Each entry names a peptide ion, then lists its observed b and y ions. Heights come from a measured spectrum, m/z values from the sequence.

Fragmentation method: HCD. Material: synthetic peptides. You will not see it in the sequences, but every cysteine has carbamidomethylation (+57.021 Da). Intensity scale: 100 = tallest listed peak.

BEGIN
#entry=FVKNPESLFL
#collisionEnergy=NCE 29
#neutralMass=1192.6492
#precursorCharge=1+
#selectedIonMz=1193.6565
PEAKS
  247.144=6 (b2+)
  279.170=7 (y2+)
  375.239=10 (b3+)
  392.254=2 (y3+)
  479.286=4 (y4+)
  489.282=71 (b4+)
  586.335=4 (b5+)
  705.382=100 (y6+)
  715.377=19 (b6+)
  802.409=17 (b7+)
  819.425=14 (y7+)
  915.493=67 (b8+)
  947.520=31 (y8+)
  1062.562=48 (b9+)
END

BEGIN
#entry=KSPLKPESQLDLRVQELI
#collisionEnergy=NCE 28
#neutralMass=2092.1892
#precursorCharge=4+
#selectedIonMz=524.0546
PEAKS
  132.102=34 (y1+)
  216.134=7 (b2+)
  245.186=5 (y2+)
  374.229=1 (y3+)
  390.734=1 (b7++)
  408.559=1 (b11+++)
  426.271=2 (b4+)
  434.250=1 (b8++)
  498.280=7 (b9++)
  498.288=7 (b13+++)
  502.287=1 (y4+)
  531.310=2 (b14+++)
  554.366=2 (b5+)
  554.822=3 (b10++)
  573.997=18 (b15+++)
  612.335=7 (b11++)
  617.011=100 (b16+++)
  654.705=11 (b17+++)
  655.705=1 (y17+++)
  746.928=1 (b13++)
  780.461=1 (b7+)
  796.462=3 (b14++)
  860.491=3 (b15++)
  867.493=1 (b8+)
  925.013=27 (b16++)
  1223.663=1 (b11+)
END

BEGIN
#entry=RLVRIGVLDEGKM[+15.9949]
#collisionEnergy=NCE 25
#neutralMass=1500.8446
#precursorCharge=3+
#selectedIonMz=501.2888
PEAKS
  166.053=45 (y1+)
  263.185=2 (b4++)
  294.148=3 (y2+)
  351.170=8 (y3+)
  397.772=1 (b7++)
  454.314=2 (b8++)
  480.212=11 (y4+)
  511.827=53 (b9++)
  576.348=23 (b10++)
  595.239=2 (y5+)
  604.859=30 (b11++)
  668.907=100 (b12++)
  673.379=1 (y12++)
  708.323=2 (y6+)
END

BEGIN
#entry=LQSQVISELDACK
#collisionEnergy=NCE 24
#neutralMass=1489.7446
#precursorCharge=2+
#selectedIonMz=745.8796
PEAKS
  147.113=5 (y1+)
  242.150=100 (b2+)
  307.143=10 (y2+)
  329.182=16 (b3+)
  378.181=13 (y3+)
  457.241=13 (b4+)
  468.229=1 (y8++)
  493.208=18 (y4+)
  517.763=1 (y9++)
  556.309=31 (b5+)
  581.792=1 (y10++)
  606.292=14 (y5+)
  625.308=5 (y11++)
  669.393=12 (b6+)
  689.338=10 (y12++)
  735.334=13 (y6+)
  756.425=2 (b7+)
  822.366=70 (y7+)
  885.468=2 (b8+)
  935.450=79 (y8+)
  998.552=2 (b9+)
  1034.519=34 (y9+)
  1113.579=2 (b10+)
  1162.577=13 (y10+)
  1184.616=1 (b11+)
  1249.609=99 (y11+)
  1344.646=1 (b12+)
  1377.668=1 (y12+)
END

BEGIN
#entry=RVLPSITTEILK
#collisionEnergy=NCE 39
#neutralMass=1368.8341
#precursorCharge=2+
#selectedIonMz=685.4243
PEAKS
  147.113=37 (y1+)
  256.177=2 (b2+)
  260.197=29 (y2+)
  333.719=2 (b6++)
  369.261=11 (b3+)
  373.281=5 (y3+)
  384.242=6 (b7++)
  434.766=1 (b8++)
  466.314=1 (b4+)
  499.287=1 (b9++)
  502.324=2 (y4+)
  553.346=31 (b5+)
  603.371=2 (y5+)
  666.430=27 (b6+)
  704.419=2 (y6+)
  767.477=13 (b7+)
  817.503=1 (y7+)
  868.525=12 (b8+)
  904.535=1 (y8+)
  997.568=100 (b9+)
  1001.588=1 (y9+)
  1110.652=16 (b10+)
  1223.736=4 (b11+)
END

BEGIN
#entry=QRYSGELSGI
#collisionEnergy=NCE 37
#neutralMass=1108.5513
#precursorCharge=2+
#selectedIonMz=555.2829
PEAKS
  132.102=32 (y1+)
  189.123=40 (y2+)
  276.155=10 (y3+)
  285.167=6 (b2+)
  361.167=3 (b6++)
  535.262=2 (b4+)
  592.284=10 (b5+)
  721.326=100 (b6+)
  834.410=16 (b7+)
  921.442=11 (b8+)
  978.464=15 (b9+)
END

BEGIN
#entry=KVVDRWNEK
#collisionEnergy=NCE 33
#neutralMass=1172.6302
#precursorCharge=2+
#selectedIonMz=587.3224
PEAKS
  147.113=68 (y1+)
  276.155=26 (y2+)
  523.275=22 (y8++)
  732.379=25 (y5+)
  946.474=100 (y7+)
  1027.532=31 (b8+)
  1045.542=62 (y8+)
END

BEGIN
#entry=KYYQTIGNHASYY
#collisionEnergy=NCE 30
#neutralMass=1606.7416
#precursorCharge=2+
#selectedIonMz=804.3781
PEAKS
  182.081=13 (y1+)
  292.166=18 (b2+)
  345.145=19 (y2+)
  455.229=18 (b3+)
  553.275=100 (b9++)
  583.287=11 (b4+)
  588.793=67 (b10++)
  632.309=79 (b11++)
  640.273=18 (y5+)
  684.335=10 (b5+)
  713.841=22 (b12++)
  797.419=12 (b6+)
  811.337=33 (y7+)
  924.421=15 (y8+)
  968.484=36 (b8+)
  1025.469=18 (y9+)
  1105.542=12 (b9+)
  1176.580=9 (b10+)
  1316.591=22 (y11+)
  1479.654=7 (y12+)
END